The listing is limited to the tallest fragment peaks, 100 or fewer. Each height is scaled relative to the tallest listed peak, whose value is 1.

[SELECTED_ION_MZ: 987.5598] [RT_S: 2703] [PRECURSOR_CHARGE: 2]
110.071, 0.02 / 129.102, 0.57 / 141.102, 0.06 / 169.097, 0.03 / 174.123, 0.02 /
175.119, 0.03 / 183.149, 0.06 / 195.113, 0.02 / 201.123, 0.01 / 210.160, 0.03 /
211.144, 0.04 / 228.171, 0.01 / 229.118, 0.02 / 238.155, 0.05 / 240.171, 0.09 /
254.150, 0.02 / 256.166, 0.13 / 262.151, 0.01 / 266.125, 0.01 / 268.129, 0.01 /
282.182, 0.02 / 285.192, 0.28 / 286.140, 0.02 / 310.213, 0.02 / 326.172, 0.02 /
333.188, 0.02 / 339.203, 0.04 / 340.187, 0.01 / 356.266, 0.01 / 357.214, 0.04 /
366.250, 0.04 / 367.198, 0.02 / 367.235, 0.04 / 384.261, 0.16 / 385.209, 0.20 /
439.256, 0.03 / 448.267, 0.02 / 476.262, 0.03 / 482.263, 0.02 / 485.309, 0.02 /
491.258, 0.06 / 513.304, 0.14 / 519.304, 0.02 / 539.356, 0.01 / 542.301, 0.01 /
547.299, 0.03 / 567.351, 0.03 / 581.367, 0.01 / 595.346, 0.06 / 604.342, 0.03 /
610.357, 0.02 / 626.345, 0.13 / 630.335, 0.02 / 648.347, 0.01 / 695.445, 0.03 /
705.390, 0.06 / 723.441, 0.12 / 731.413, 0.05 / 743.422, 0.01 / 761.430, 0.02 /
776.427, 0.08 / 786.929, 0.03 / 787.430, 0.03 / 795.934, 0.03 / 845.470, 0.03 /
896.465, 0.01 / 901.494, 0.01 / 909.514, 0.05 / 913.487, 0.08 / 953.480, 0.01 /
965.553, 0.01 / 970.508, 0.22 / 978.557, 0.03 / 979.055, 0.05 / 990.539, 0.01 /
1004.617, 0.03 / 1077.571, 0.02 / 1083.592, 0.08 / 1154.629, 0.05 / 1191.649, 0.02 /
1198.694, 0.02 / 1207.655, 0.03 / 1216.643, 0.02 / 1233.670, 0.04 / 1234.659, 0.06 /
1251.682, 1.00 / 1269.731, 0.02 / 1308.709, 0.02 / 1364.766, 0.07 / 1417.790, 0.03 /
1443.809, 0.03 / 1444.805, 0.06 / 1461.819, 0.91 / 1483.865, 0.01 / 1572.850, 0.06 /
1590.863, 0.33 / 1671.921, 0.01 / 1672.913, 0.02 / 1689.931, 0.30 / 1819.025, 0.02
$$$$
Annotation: 175.119 (y1) | 262.151 (y2) | 333.188 (y3) | 491.258 (y5) | 604.342 (y6) | 705.390 (y7) | 776.427 (y8) | 913.487 (y9) | 970.508 (y10) | 1083.592 (y11) | 542.301 (y11 2+) | 1154.629 (y12) | 1251.682 (y13) | 626.345 (y13 2+) | 1364.766 (y14) | 1461.819 (y15) | 731.413 (y15 2+) | 1590.863 (y16) | 795.934 (y16 2+) | 1689.931 (y17) | 845.470 (y17 2+) | 909.514 (y18 2+) | 285.192 (b2) | 384.261 (b3) | 513.304 (b4) | 610.357 (b5) | 723.441 (b6) | 1004.617 (b9) | 1198.694 (b11) | 1269.731 (b12) | 1483.865 (b14) | 896.465 (y9-NH3) | 953.480 (y10-NH3) | 1233.670 (y13-H2O) | 1234.659 (y13-NH3) | 1443.809 (y15-H2O) | 1444.805 (y15-NH3) | 1572.850 (y16-H2O) | 786.929 (y16-H2O 2+) | 1671.921 (y17-H2O) | 1672.913 (y17-NH3) | 366.250 (b3-H2O) | 367.235 (b3-NH3) | 129.102 (a1) | 356.266 (a3) | 485.309 (a4) | 695.445 (a6) | 978.557 (p-H2O 2+) | 979.055 (p-NH3 2+) | 141.102 (int(PA-CO)) | 169.097 (int(PA)) | 183.149 (int(PI-CO)) | 201.123 (int(VE-CO)) | 211.144 (int(PI)) | 228.171 (int(KV)) | 229.118 (int(VE)) | 266.125 (int(GHA)) | 282.182 (int(IPA)) | 326.172 (int(VEP)) | 339.203 (int(PAIG)) | 340.187 (int(EPI)) | 357.214 (int(KVE)) | 439.256 (int(VEPI)) | 476.262 (int(PAIGH)) | 547.299 (int(PAIGHA)) | 110.071 (immonium H) | 787.430 (y16-H2O 2+ iso1)
Plausible peptides:
1. (cam)-VKVEPIPAIGHATLGTASR (0.90)
Modified residues: carbamidomethylation on the N-terminus
Calculated mass: 1973.1058 Da
Error: -0.4 ppm
Share of listed intensity explained: 85%
Bond coverage: 17 of 18
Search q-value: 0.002
Source protein: Forkhead box protein K2 (FOXK2, Q01167)
Species: Homo sapiens
Residues the ladder does not order: G15-T16

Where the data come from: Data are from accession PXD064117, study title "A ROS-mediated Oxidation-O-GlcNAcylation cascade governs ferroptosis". Taxon: Homo sapiens. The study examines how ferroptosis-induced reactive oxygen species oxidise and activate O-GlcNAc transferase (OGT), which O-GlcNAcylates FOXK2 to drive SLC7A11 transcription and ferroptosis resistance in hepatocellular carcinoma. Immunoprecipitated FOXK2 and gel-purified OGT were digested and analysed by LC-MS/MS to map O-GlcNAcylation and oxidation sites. Digested with trypsin. Mass spectrometer Orbitrap Fusion Lumos, fragmentation HCD.